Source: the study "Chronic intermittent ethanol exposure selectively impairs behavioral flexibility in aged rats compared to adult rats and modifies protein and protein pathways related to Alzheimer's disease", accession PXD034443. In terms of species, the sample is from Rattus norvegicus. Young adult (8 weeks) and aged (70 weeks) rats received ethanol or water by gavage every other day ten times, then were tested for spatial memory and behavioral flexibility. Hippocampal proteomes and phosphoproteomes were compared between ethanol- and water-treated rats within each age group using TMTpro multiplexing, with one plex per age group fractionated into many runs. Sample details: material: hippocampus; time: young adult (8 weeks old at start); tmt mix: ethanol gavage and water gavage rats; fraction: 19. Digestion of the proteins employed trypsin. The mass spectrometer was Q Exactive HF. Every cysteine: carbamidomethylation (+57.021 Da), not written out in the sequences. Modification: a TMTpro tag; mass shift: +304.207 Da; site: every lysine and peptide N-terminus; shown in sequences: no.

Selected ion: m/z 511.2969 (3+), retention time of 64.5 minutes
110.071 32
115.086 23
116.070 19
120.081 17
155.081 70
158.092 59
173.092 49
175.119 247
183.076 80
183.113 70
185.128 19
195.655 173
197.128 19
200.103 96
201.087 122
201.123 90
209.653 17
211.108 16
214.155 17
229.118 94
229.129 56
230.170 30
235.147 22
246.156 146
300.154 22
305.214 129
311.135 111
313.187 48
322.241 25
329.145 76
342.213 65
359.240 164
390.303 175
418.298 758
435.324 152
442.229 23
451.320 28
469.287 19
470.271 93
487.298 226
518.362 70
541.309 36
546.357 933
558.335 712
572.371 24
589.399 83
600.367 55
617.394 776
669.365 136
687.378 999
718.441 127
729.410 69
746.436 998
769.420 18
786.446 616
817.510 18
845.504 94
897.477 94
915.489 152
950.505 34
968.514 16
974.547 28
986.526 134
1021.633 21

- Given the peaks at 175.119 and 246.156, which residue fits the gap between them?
  With a residue mass of 71.037, alanine (A) matches the gap of 71.037.

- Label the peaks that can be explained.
  175.119 -> y1 +R, 246.156 -> y2 +A, 359.240 -> y3 +L, 487.298 -> y4 +Q, 558.335 -> y5 +A, 687.378 -> y6 +E, 786.446 -> y7 +V, 915.489 -> y8 +E, 986.526 -> y9 +A, 418.298 -> b1 +I, 546.357 -> b2 +Q, 617.394 -> b3 +A, 746.436 -> b4 +E, 845.504 -> b5 +V, 974.547 -> b6 +E, 158.092 -> y1-NH3, 229.129 -> y2-NH3, 342.213 -> y3-NH3, 469.287 -> y4-H2O, 470.271 -> y4-NH3, 541.309 -> y5-NH3, 669.365 -> y6-H2O, 769.420 -> y7-NH3, 897.477 -> y8-H2O, 968.514 -> y9-H2O, 600.367 -> b3-NH3, 729.410 -> b4-NH3, 390.303 -> a1, 518.362 -> a2, 589.399 -> a3, 718.441 -> a4, 817.510 -> a5, 173.092 -> internal AE-CO, 183.076 -> internal AE-H2O, 185.128 -> internal LA, 200.103 -> internal QA, 201.087 -> internal AE, 201.123 -> internal EV-CO, 211.108 -> internal EV-H2O, 229.118 -> internal EV, 300.154 -> internal AEV, 311.135 -> internal QAE-H2O, 313.187 -> internal AQL, 329.145 -> internal QAE, 442.229 -> internal EAQL, 305.214 -> cleaved tag

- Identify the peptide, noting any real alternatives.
  - IQAEVEAQLAR [confident, 99%]

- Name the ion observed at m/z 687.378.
  That peak, m/z 687.378, is y6: the last 6 residues (EAQLAR), charge 1+.

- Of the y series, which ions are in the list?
  y1, y2, y3, y4, y5, y6, y7, y8 and y9.

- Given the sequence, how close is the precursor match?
  m/z calculated: 511.2970. Resulting error: -0.1 ppm.